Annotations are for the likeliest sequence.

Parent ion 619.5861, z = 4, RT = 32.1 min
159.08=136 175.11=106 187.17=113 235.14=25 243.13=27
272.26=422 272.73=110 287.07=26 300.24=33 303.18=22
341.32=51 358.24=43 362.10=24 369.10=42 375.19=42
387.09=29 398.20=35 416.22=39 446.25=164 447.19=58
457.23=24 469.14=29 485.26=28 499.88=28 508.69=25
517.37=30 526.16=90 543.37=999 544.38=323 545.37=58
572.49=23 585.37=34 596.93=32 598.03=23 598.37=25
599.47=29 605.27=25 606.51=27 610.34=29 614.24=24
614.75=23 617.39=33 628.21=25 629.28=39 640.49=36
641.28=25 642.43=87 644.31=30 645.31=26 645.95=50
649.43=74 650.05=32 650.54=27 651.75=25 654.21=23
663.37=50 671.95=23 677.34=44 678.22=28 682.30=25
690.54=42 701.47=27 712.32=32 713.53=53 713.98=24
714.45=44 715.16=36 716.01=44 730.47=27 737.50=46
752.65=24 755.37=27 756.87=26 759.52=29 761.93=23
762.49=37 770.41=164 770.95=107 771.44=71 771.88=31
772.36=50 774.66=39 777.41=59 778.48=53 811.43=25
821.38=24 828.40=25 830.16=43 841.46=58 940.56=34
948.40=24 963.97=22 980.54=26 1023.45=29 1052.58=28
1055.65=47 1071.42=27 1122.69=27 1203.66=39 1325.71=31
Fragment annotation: 543.37 -> y(5); 272.26 -> a(3); 544.38 -> y(5) isotope; 770.41 -> b(15)²⁺; 446.25 -> y(4); 159.08 -> a(2); 187.17 -> b(2); 175.11 -> y(1); 526.16 -> y(9)²⁺ or y(5)-NH3; 642.43 -> y(6); 447.19 -> y(4) isotope; 713.53 -> b(7); 663.37 -> b(13)²⁺; 1055.65 -> b(10); 358.24 -> y(3)-NH3; 375.19 -> y(3); 585.37 -> b(11)²⁺; 940.56 -> b(9); 300.24 -> b(3); 1325.71 -> b(13); 485.26 -> b(5); 598.37 -> b(6)
Ranking:
  SVLGKLDKVDNGVVDFFVPAAER, high, 99%
Modifications: none; Molecular formula: C112H179N29O34; Monoisotopic mass: 2474.3169 Da; Error: -0.7 ppm; Intensity explained: 53%; Bonds covered: 15 of 22; Protein match: RNA helicase (CHLRE_17g727700v5, A0A2K3CQR4); Order not fixed by the main ion series: S1-V2, G4-K5, K8-V9, G12-V13, V14-D15, A21-E22

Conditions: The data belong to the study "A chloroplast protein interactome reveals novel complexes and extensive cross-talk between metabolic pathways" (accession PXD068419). Sample species: Chlamydomonas reinhardtii. Sample conditions: material: cells; genotype: expressing Venus-3xFLAG-tagged chloroplast protein; treatment: anti-FLAG affinity purification; medium: TP medium, air bubbling, 150 umol photons m-2 s-1 light; extract: FLAG pull-down eluate, in-gel tryptic digest. Digestion was done with trypsin. Which instrument? Orbitrap Fusion Lumos. Fragment masses are of low resolution, good to about 0.5 m/z.